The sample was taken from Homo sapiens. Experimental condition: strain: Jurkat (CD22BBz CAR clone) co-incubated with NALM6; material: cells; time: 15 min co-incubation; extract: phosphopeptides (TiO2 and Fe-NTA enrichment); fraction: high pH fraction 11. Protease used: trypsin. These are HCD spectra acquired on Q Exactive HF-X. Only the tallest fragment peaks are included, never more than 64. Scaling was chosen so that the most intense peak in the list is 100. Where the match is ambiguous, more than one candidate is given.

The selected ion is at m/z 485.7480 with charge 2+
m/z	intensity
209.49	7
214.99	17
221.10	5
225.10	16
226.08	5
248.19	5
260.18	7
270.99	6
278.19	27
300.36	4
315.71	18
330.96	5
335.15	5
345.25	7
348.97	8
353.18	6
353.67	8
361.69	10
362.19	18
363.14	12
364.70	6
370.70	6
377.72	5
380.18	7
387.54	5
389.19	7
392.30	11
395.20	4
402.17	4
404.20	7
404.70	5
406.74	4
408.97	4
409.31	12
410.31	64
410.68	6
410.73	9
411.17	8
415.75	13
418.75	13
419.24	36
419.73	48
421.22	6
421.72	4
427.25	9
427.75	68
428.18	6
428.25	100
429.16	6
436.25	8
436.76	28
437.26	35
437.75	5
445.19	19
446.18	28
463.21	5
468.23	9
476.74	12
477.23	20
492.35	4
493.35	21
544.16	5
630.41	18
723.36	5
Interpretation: QNHT[Phospho]PR[Label:13C(6)]K[Label:2H(4)] [near certain, 99%]
Modified residues: phosphorylation on T4, a heavy SILAC label on R6 and a SILAC label on K7; Formula: C30[13C]6H58[2H]4N15O14P; Calculated monoisotopic mass: 969.4791 Da; Intensity explained: 29%; Source protein: Non-POU domain-containing octamer-binding protein (NONO, Q15233); Species: Homo sapiens; Neutral mass: 969.481 Da
Ion assignments: 410.31 -> y3 | 364.70 -> y5^2 | 421.72 -> y6^2 | 410.68 -> b6^2 | 392.30 -> y3-H2O | 493.35 -> y4-H3PO4 | 630.41 -> y5-H3PO4 | 315.71 -> y5-H3PO4^2 | 225.10 -> b2-H2O | 226.08 -> b2-NH3 | 363.14 -> b3-NH3 | 463.21 -> b4-H3PO4 | 544.16 -> b4-NH3 | 361.69 -> b6-H3PO4^2 | 402.17 -> b6-NH3^2 | 436.76 -> p-H3PO4^2 | 476.74 -> p-H2O^2 | 477.23 -> p-NH3^2